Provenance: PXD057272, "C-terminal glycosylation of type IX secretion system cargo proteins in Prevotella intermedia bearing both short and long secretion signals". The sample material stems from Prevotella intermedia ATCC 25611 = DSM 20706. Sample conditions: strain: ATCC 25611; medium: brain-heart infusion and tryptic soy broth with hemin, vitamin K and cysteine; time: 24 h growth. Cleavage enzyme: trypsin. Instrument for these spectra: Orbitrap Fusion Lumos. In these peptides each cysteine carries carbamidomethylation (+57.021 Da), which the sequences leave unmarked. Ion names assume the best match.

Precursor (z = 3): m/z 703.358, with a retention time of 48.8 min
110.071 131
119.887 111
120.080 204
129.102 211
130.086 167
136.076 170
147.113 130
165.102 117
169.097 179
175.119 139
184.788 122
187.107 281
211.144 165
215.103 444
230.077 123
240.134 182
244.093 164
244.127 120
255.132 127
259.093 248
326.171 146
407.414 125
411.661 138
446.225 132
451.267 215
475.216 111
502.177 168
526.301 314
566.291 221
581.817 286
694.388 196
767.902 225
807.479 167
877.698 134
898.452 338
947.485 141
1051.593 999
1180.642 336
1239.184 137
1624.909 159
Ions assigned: 175.12 -> y1 +R; 451.27 -> y3 +IY; 566.29 -> y4 +D; 694.39 -> y5 +K; 807.48 -> y6 +L; 1051.59 -> y8 +PF; 526.30 -> y8 2+; 1180.64 -> y9 +E; 947.49 -> y15 2+; 215.10 -> b2 +VD; 581.82 -> y9-H2O 2+; 187.11 -> a2; 244.09 -> int. NE; 259.09 -> int. EE; 502.18 -> int. NEEE; 120.08 -> imm(F); 136.08 -> imm(Y)
Leading candidate: VDVNEEEIEPFLKDIYR
Chance of being right: 0.99
Molecular formula: C95H146N22O32
Backbone bonds with an ion: 8 of 16